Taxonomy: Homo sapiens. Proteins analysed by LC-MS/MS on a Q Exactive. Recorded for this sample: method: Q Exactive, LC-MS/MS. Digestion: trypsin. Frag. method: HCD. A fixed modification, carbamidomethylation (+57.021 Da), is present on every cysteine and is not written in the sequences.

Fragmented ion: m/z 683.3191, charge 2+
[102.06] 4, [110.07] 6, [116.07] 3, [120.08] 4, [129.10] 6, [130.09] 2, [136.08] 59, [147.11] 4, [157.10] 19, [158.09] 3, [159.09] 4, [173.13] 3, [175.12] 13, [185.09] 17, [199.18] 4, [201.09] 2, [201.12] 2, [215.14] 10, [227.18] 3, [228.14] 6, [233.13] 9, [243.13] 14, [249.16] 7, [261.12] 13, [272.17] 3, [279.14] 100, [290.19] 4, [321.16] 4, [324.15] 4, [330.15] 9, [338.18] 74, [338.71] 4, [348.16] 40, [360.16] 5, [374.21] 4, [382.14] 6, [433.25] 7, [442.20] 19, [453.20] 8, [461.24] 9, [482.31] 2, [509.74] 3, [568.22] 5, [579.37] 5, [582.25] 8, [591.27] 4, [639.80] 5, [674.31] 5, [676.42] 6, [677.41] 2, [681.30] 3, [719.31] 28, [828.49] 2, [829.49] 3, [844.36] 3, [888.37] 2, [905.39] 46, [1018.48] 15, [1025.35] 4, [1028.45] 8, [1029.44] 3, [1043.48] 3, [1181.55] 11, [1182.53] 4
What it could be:
#1 SPYIWHEDYR	confident, 99%
Precursor mass error: +6.4 ppm
Bonds covered: 8 of 9
Measured neutral mass: 1364.624 Da
Stretches of unproven order: E7-D8
Identified fragments: immonium E at 102.06 | immonium H at 110.07 | immonium Y at 136.08 | a2 at 157.10 | y1-NH3 at 158.09 | immonium W at 159.09 | y1 at 175.12 | b2 at 185.09 | internal PY-CO at 233.13 | internal PY at 261.12 | y2-NH3 at 321.16 | internal WH at 324.15 | b3-H2O at 330.15 | y2 at 338.18 | b3 at 348.16 | y5++ at 360.16 | internal PYI at 374.21 | internal HED at 382.14 | a4 at 433.25 | b4 at 461.24 | y7++ at 509.74 | internal WHED at 568.22 | y4 at 582.25 | y8++ at 591.27 | y9++ at 639.80 | precursor-H2O++ at 674.31 | y5 at 719.31 | y6-NH3 at 888.37 | y6 at 905.39 | y7 at 1018.48 | b8 at 1028.45 | y8 at 1181.55